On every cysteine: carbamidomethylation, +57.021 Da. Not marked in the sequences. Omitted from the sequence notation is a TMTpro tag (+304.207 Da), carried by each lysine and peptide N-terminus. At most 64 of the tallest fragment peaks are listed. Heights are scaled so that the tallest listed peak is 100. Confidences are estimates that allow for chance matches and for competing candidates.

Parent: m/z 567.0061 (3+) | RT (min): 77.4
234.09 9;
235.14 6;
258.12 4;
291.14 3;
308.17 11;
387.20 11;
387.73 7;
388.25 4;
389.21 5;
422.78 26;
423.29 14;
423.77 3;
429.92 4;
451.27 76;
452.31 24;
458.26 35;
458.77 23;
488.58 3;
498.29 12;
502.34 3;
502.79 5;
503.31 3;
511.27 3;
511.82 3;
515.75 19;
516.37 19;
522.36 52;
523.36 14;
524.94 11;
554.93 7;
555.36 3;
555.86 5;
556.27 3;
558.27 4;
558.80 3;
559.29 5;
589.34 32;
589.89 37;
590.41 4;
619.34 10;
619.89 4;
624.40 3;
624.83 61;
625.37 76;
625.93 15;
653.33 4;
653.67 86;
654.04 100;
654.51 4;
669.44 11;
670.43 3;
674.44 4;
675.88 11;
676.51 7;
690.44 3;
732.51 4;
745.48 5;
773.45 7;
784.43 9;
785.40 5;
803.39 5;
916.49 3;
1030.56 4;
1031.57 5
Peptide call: ANLAVAADFAK
Confidence in the match: secure, 99%
Calculated mass: 1697.9962 Da; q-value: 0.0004; Protein: Hydroxypyruvate isomerase (KY5_6539c, A0A291QJ56); Protein's organism: Streptomyces formicae
Identified fragments:
234.09 9 = ?;
235.14 6 = ?;
258.12 4 = ?;
291.14 3 = ?;
308.17 11 = ?;
387.20 11 = b5^2;
387.73 7 = ?;
388.25 4 = ?;
389.21 5 = ?;
422.78 26 = b6^2;
423.29 14 = ?;
423.77 3 = ?;
429.92 4 = ?;
451.27 76 = y1;
452.31 24 = y1 13C;
458.26 35 = b7^2;
458.77 23 = ?;
488.58 3 = ?;
498.29 12 = ?;
502.34 3 = ?;
502.79 5 = ?;
503.31 3 = ?;
511.27 3 = ?;
511.82 3 = ?;
515.75 19 = b8^2;
516.37 19 = ?;
522.36 52 = y2;
523.36 14 = y2 13C;
524.94 11 = ?;
554.93 7 = ?;
555.36 3 = ?;
555.86 5 = ?;
556.27 3 = ?;
558.27 4 = ?;
558.80 3 = ?;
559.29 5 = ?;
589.34 32 = b9^2;
589.89 37 = ?;
590.41 4 = ?;
619.34 10 = ?;
619.89 4 = ?;
624.40 3 = ?;
624.83 61 = b10^2;
625.37 76 = ?;
625.93 15 = ?;
653.33 4 = ?;
653.67 86 = ?;
654.04 100 = ?;
654.51 4 = ?;
669.44 11 = y3;
670.43 3 = y3 13C;
674.44 4 = b4;
675.88 11 = ?;
676.51 7 = ?;
690.44 3 = ?;
732.51 4 = ?;
745.48 5 = ?;
773.45 7 = b5;
784.43 9 = y4;
785.40 5 = y4 13C;
803.39 5 = ?;
916.49 3 = ?;
1030.56 4 = b8;
1031.57 5 = ?

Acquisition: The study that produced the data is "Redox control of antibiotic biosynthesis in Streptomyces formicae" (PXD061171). The sample analysed here came from Streptomyces formicae. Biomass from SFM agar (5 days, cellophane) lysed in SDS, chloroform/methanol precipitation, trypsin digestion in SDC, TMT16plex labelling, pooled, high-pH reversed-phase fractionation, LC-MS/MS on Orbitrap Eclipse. Experimental condition: material: whole-cell biomass; medium: SFM agar; time: 5 days growth. Proteins were proteolysed with trypsin. Fragment spectra were generated by CID and measured on Orbitrap Eclipse. Fragment tolerance: 0.5 m/z.